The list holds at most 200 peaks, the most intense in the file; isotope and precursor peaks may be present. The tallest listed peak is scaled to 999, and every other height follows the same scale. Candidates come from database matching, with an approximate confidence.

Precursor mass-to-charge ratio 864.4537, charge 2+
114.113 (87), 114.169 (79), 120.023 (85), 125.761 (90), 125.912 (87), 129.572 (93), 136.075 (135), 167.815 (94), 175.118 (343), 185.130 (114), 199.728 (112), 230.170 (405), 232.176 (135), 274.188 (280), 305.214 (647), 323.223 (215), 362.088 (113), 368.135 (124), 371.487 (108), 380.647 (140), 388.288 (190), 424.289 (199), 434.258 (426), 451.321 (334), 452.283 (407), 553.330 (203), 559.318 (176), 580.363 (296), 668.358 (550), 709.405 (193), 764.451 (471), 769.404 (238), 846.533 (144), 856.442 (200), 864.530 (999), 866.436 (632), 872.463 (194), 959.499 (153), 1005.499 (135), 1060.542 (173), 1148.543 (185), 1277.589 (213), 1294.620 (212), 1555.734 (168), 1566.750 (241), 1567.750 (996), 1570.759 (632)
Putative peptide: [+304.2071]-FTDTSYEEK[+304.2071]
Match probability: 99%
Bonds covered: 8 of 8; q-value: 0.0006; From protein: Glutathione S-transferase Mu 5 (Gstm5, P48774); Organism: Mus musculus; Residues whose order the peaks leave open: none
Peaks accounted for:
intact tag 305.214
b3 668.358
b1 452.283
y1 451.321
y2 580.363
b4 769.404
b8 1277.589
b2 553.330
b5 856.442
a1 424.289
y4 872.463
y3 709.405
b7 1148.543
y6 1060.542
y5 959.499
imm. Y 136.075

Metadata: Taxon: Mus musculus. Digested with trypsin. Spectra were acquired on Orbitrap Fusion Lumos.